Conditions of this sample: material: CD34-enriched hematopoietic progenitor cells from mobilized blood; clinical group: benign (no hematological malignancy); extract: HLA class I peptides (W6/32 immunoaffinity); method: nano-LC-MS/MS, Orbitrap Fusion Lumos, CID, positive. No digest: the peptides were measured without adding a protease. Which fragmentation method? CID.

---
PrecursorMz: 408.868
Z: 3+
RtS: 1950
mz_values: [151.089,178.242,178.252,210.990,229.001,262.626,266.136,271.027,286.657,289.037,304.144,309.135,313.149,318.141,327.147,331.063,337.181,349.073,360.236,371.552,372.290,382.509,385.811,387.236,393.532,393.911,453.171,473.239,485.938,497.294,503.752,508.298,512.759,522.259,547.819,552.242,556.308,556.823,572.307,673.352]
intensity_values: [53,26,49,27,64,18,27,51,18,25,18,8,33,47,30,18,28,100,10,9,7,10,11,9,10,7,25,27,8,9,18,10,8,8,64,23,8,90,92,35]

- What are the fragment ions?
  473.239 [y3 +KYY], 572.307 [y4 +V], 286.657 [y4^2], 673.352 [y5 +T], 337.181 [y5^2], 512.759 [y8^2 +HDV], 453.171 [b4], 552.242 [b5 +V], 327.147 [b6^2 +T], 522.259 [b9^2 +VKY], 503.752 [y8-H2O^2], 318.141 [b6-H2O^2]

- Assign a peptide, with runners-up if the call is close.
  #1 AEHDVTVKYY	very strong

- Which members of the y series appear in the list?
  y3, y4, y5 and y8.

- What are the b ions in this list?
  b4, b5, b6 and b9.